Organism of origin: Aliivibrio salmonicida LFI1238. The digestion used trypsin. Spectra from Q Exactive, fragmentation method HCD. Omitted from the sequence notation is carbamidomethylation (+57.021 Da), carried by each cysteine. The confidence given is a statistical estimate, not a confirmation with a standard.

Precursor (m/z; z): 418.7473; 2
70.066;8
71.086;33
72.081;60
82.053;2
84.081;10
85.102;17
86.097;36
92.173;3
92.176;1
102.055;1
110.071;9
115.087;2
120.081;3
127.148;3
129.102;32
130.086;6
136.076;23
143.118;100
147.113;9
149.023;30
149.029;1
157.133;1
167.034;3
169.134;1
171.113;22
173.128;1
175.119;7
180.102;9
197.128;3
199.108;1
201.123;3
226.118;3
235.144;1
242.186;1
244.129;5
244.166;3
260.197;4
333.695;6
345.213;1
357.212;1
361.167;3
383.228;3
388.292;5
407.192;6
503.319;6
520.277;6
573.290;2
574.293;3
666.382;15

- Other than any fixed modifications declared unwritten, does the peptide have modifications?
  Negative.

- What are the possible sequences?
  AVYDKIK
Probability: 0.99
Close rivals: nothing close

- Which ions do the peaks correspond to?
  72.081 (imm. V); 84.081 (imm. K-NH3); 86.097 (imm. L/I); 129.102 (y1-H2O); 130.086 (y1-NH3); 136.076 (imm. Y); 143.118 (a2); 147.113 (y1); 171.113 (b2); 242.186 (y2-H2O); 244.129 (internal-DK); 260.197 (y2); 333.695 (y5++); 357.212 (internal-DKI); 383.228 (y6++); 388.292 (y3); 407.192 (internal-YDK); 503.319 (y4); 520.277 (internal-YDKI); 666.382 (y5)

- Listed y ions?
  y1, y2, y3, y4, y5 and y6.

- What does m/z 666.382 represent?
  m/z 666.382 is assigned as y5, that is, the last 5 residues (YDKIK), charge 1+.